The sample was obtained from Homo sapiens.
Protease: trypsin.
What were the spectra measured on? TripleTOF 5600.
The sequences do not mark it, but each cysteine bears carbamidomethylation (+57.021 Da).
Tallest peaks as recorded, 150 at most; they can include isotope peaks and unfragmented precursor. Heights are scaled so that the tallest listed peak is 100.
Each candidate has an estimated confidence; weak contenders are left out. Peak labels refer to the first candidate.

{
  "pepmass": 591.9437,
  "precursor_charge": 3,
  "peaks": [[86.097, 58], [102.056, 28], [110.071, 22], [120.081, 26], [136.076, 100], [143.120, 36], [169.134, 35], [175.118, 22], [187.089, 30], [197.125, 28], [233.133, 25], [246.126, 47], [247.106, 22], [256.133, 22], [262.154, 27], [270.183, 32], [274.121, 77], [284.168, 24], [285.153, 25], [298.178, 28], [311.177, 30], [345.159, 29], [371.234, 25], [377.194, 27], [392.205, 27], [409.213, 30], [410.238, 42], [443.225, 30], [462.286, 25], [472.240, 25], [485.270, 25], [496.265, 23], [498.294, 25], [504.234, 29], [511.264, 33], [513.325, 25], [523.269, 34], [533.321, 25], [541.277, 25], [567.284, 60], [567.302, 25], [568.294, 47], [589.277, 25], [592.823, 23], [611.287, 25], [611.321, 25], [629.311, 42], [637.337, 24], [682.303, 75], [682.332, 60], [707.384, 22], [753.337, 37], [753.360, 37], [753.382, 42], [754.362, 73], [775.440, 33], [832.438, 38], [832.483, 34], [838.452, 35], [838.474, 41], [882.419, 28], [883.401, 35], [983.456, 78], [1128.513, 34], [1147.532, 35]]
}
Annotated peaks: 136.076 -> imm(Y), 983.456 -> y9, 274.121 -> b2, 567.284 -> y5, 682.332 -> y6, 246.126 -> a2, 753.360 -> y7, 1128.513 -> y10-H2O, 409.213 -> y3, 345.159 -> b3, 102.056 -> imm(E), 882.419 -> y8, 262.154 -> y2, 120.081 -> imm(F), 256.133 -> int. ASP, 175.118 -> y1
Candidates, best first:
  SWASPVYTEADGTFSR | 99%
Formula: C79H112N20O27 | Explained intensity: 31% | Backbone bonds with an ion: 10 of 15 | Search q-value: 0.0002 | Source protein: Isoform 3 of LIM domain only protein 7 (LMO7, Q8WWI1-3) | Measured neutral mass: 1772.809 Da